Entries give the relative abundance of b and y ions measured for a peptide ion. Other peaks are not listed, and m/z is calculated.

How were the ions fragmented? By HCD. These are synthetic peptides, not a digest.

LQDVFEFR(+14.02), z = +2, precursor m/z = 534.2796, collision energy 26
  pic 189.135 intensité 2.0 "y1"
  pic 242.150 intensité 34.0 "b2"
  pic 336.203 intensité 8.0 "y2"
  pic 357.177 intensité 16.0 "b3"
  pic 456.245 intensité 4.0 "b4"
  pic 465.246 intensité 8.0 "y3"
  pic 477.738 intensité 7.0 "y7++"
  pic 612.314 intensité 31.0 "y4"
  pic 711.382 intensité 15.0 "y5"
  pic 826.409 intensité 100.0 "y6"
  pic 954.468 intensité 7.0 "y7"

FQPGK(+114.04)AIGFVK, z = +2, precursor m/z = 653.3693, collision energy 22
  pic 147.113 intensité 1.0 "y1"
  pic 276.134 intensité 41.0 "b2"
  pic 450.271 intensité 2.0 "y4"
  pic 515.806 intensité 100.0 "y9++"
  pic 563.355 intensité 1.0 "y5"
  pic 579.835 intensité 2.0 "y10++"
  pic 634.392 intensité 2.0 "y6"
  pic 672.346 intensité 1.0 "b5"
  pic 856.468 intensité 1.0 "b7"
  pic 933.552 intensité 2.0 "y8"
  pic 1030.604 intensité 71.0 "y9"

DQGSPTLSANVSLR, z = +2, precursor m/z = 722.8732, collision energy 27
  pic 175.119 intensité 2.0 "y1"
  pic 244.093 intensité 29.0 "b2"
  pic 288.203 intensité 1.0 "y2"
  pic 301.114 intensité 18.0 "b3"
  pic 375.235 intensité 8.0 "y3"
  pic 388.146 intensité 20.0 "b4"
  pic 474.303 intensité 3.0 "y4"
  pic 529.304 intensité 44.0 "y10++"
  pic 572.820 intensité 5.0 "y11++"
  pic 586.247 intensité 2.0 "b6"
  pic 588.346 intensité 6.0 "y5"
  pic 659.383 intensité 9.0 "y6"
  pic 699.331 intensité 2.0 "b7"
  pic 746.416 intensité 30.0 "y7"
  pic 859.500 intensité 12.0 "y8"
  pic 960.547 intensité 8.0 "y9"
  pic 1057.600 intensité 100.0 "y10"
  pic 1144.632 intensité 6.0 "y11"
  pic 1201.654 intensité 24.0 "y12"

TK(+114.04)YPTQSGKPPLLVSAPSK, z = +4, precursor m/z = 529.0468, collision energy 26
  pic 234.145 intensité 2.0 "y2"
  pic 245.137 intensité 2.0 "y5++"
  pic 294.671 intensité 13.0 "y6++"
  pic 302.658 intensité 3.0 "b4++"
  pic 331.198 intensité 37.0 "y3"
  pic 344.193 intensité 19.0 "b2"
  pic 351.213 intensité 5.0 "y7++"
  pic 353.182 intensité 9.0 "b5++"
  pic 401.544 intensité 2.0 "b10+++"
  pic 402.235 intensité 16.0 "y4"
  pic 417.211 intensité 4.0 "b6++"
  pic 433.895 intensité 6.0 "b11+++"
  pic 460.727 intensité 2.0 "b7++"
  pic 489.267 intensité 100.0 "y5"
  pic 503.959 intensité 1.0 "y15+++"
  pic 504.808 intensité 18.0 "y10++"
  pic 507.256 intensité 35.0 "b3"
  pic 536.310 intensité 4.0 "y16+++"
  pic 553.285 intensité 4.0 "b9++"
  pic 568.856 intensité 2.0 "y11++"
  pic 571.317 intensité 2.0 "b15+++"
  pic 588.335 intensité 64.0 "y6"
  pic 590.665 intensité 10.0 "y17+++"
  pic 597.366 intensité 7.0 "y12++"
  pic 601.812 intensité 16.0 "b10++"
  pic 604.309 intensité 5.0 "b4"
  pic 640.882 intensité 46.0 "y13++"
  pic 650.338 intensité 5.0 "b11++"
  pic 671.377 intensité 1.0 "y18+++"
  pic 701.419 intensité 23.0 "y7"
  pic 704.912 intensité 27.0 "y14++"
  pic 706.880 intensité 85.0 "b12++"
  pic 763.422 intensité 69.0 "b13++"
  pic 803.962 intensité 2.0 "y16++"
  pic 812.956 intensité 2.0 "b14++"
  pic 814.503 intensité 2.0 "y8"
  pic 833.415 intensité 4.0 "b6"
  pic 911.556 intensité 3.0 "y9"
  pic 1008.609 intensité 18.0 "y10"
  pic 1105.564 intensité 3.0 "b9"

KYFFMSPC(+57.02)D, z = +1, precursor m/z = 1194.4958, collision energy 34
  pic 292.166 intensité 9.0 "b2"
  pic 294.075 intensité 30.0 "y2"
  pic 391.128 intensité 100.0 "y3"
  pic 439.234 intensité 18.0 "b3"
  pic 478.160 intensité 28.0 "y4"
  pic 586.302 intensité 19.0 "b4"
  pic 609.201 intensité 2.0 "y5"
  pic 717.343 intensité 22.0 "b5"
  pic 756.269 intensité 3.0 "y6"
  pic 804.375 intensité 30.0 "b6"
  pic 901.428 intensité 3.0 "b7"
  pic 903.338 intensité 2.0 "y7"
  pic 1061.458 intensité 2.0 "b8"

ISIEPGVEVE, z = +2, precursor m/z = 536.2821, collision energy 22
  pic 148.060 intensité 71.0 "y1"
  pic 201.123 intensité 16.0 "b2"
  pic 247.129 intensité 43.0 "y2"
  pic 314.207 intensité 5.0 "b3"
  pic 376.171 intensité 16.0 "y3"
  pic 443.250 intensité 49.0 "b4"
  pic 540.303 intensité 2.0 "b5"
  pic 597.324 intensité 3.0 "b6"
  pic 629.314 intensité 100.0 "y6"
  pic 696.393 intensité 29.0 "b7"
  pic 758.357 intensité 2.0 "y7"
  pic 825.435 intensité 71.0 "b8"
  pic 924.504 intensité 25.0 "b9"

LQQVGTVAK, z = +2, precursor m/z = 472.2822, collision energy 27
  pic 147.113 intensité 6.0 "y1"
  pic 218.150 intensité 11.0 "y2"
  pic 242.150 intensité 81.0 "b2"
  pic 317.218 intensité 6.0 "y3"
  pic 351.711 intensité 2.0 "y7++"
  pic 370.208 intensité 17.0 "b3"
  pic 415.740 intensité 14.0 "y8++"
  pic 418.266 intensité 4.0 "y4"
  pic 469.277 intensité 3.0 "b4"
  pic 475.287 intensité 40.0 "y5"
  pic 574.356 intensité 36.0 "y6"
  pic 702.414 intensité 100.0 "y7"
  pic 830.473 intensité 7.0 "y8"

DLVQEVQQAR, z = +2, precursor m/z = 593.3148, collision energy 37
  pic 175.119 intensité 18.0 "y1"
  pic 229.118 intensité 81.0 "b2"
  pic 246.156 intensité 13.0 "y2"
  pic 301.174 intensité 1.0 "y5++"
  pic 328.187 intensité 10.0 "b3"
  pic 374.215 intensité 20.0 "y3"
  pic 456.245 intensité 3.0 "b4"
  pic 502.273 intensité 37.0 "y4"
  pic 585.288 intensité 3.0 "b5"
  pic 601.342 intensité 51.0 "y5"
  pic 730.384 intensité 76.0 "y6"
  pic 858.443 intensité 100.0 "y7"
  pic 940.473 intensité 2.0 "b8"
  pic 957.511 intensité 24.0 "y8"

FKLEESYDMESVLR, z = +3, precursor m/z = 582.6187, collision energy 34
  pic 175.119 intensité 38.0 "y1"
  pic 276.171 intensité 13.0 "b2"
  pic 288.203 intensité 21.0 "y2"
  pic 367.690 intensité 3.0 "b6++"
  pic 387.271 intensité 13.0 "y3"
  pic 389.255 intensité 3.0 "b3"
  pic 474.303 intensité 100.0 "y4"
  pic 518.297 intensité 6.0 "b4"
  pic 603.346 intensité 86.0 "y5"
  pic 647.340 intensité 7.0 "b5"
  pic 734.387 intensité 61.0 "y6"
  pic 849.413 intensité 39.0 "y7"
  pic 897.435 intensité 5.0 "b7"
  pic 1012.462 intensité 30.0 "b8"
  pic 1228.551 intensité 2.0 "y10"

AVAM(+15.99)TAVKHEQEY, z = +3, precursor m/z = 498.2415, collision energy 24
  pic 171.113 intensité 13.0 "b2"
  pic 182.081 intensité 3.0 "y1"
  pic 552.770 intensité 2.0 "y9++"
  pic 591.800 intensité 1.0 "b11++"
  pic 626.287 intensité 5.0 "y10++"
  pic 656.322 intensité 6.0 "b12++"
  pic 661.806 intensité 100.0 "y11++"
  pic 711.340 intensité 7.0 "y12++"